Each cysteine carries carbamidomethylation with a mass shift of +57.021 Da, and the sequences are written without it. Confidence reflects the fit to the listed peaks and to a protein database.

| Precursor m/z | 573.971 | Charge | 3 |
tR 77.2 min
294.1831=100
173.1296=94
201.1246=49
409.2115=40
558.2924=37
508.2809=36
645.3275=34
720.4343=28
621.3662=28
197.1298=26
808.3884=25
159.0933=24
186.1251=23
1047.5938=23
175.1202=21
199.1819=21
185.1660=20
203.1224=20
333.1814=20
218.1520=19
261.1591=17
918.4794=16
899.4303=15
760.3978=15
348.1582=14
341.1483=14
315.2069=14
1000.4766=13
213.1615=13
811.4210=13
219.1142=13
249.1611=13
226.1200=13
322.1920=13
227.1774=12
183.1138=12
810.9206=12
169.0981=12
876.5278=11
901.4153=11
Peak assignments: 294.1831 y2 | 409.2115 y3 | 508.2809 y4 | 621.3662 y5 | 720.4343 y6 | 876.5278 y8 | 1047.5938 y10 | 760.3978 y15++ | 810.9206 y16++ | 201.1246 b2 | 901.4153 b10 | 1000.4766 b11 | 183.1138 b2-H2O | 173.1296 a2 | 185.1660 internal-VI-CO | 186.1251 internal-GK | 213.1615 internal-VI | 811.4210 y16++ M+1
First choice: VTGN(+0.98)DGKGNGVVIVDFK
Confidence: leaning
Not ruled out: VTGNDGKGN(+0.98)GVVIVDFK (doubtful)
Positional isomers that this scan does not fully resolve.

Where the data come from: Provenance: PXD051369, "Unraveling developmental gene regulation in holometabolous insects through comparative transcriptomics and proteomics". Organism of origin: Bombyx mori. Sample details: material: whole animal; time: egg, freshly laid (white); stage: egg. The proteins had been digested by trypsin. Acquisition details: instrument Orbitrap Exploris 480, fragmentation HCD.